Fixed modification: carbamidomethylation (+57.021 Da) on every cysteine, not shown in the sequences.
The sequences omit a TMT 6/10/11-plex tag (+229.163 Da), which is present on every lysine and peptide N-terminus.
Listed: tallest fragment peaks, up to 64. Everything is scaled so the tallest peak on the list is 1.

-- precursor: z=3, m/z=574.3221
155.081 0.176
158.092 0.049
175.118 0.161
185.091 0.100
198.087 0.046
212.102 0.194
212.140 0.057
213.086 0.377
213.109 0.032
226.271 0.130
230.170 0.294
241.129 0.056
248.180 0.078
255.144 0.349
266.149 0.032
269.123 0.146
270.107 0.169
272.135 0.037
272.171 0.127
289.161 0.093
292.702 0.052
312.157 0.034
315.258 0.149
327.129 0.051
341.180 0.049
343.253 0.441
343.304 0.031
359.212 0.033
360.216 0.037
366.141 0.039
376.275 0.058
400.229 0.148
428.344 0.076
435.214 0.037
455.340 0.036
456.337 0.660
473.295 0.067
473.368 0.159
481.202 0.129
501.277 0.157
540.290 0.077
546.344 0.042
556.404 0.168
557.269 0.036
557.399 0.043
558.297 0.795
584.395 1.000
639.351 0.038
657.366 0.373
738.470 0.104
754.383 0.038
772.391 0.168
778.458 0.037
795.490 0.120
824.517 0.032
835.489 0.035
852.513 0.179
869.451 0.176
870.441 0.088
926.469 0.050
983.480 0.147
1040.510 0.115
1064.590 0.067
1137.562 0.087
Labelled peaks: 175.118 y1 +R, 272.171 y2 +P, 400.229 y4 +GA, 501.277 y5 +T, 558.297 y6 +G, 657.366 y7 +V, 772.391 y8 +D, 869.451 y9 +P, 926.469 y10 +G, 983.480 y11 +G, 1040.510 y12 +G, 1137.562 y13 +P, 343.253 b1 +L, 456.337 b2 +L, 584.395 b3 +Q, 738.470 b5 +PG, 795.490 b6 +G, 852.513 b7 +G, 1064.590 b9 +PD, 158.092 y1-NH3, 255.144 y2-NH3, 540.290 y6-H2O, 639.351 y7-H2O, 754.383 y8-H2O, 778.458 b6-NH3, 835.489 b7-NH3, 315.258 a1, 428.344 a2, 556.404 a3, 824.517 a7, 155.081 internal PG, 185.091 internal PD-CO, 212.102 internal PGG, 213.086 internal PD, 269.123 internal PGGG, 270.107 internal GPD, 312.157 internal PDV, 327.129 internal GGPD, 481.202 internal PGGGPD, 230.170 whole tag
Call: LLQPGGGPDVGTGAPR
Match confidence: very high
Modified residues: only the fixed ones; Molecular formula: C72[13C]4H126N21[15N]O23; Precursor mass error: -1.5 ppm; Matched intensity: 85%; Bond coverage: 14 of 15; Protein: Torsin-4A (TOR4A, Q9NXH8); Residues: 44-59; Species: Homo sapiens; Measured neutral mass: 1719.944 Da

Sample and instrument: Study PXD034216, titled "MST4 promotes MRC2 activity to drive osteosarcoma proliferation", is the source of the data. Derived from Homo sapiens. Sample conditions: strain: SaOS-2; material: osteosarcoma cells; tmt mix: MST4 overexpression and empty vector control, three replicates each. Enzyme: trypsin. Spectra were acquired by HCD fragmentation; the instrument was Orbitrap Fusion.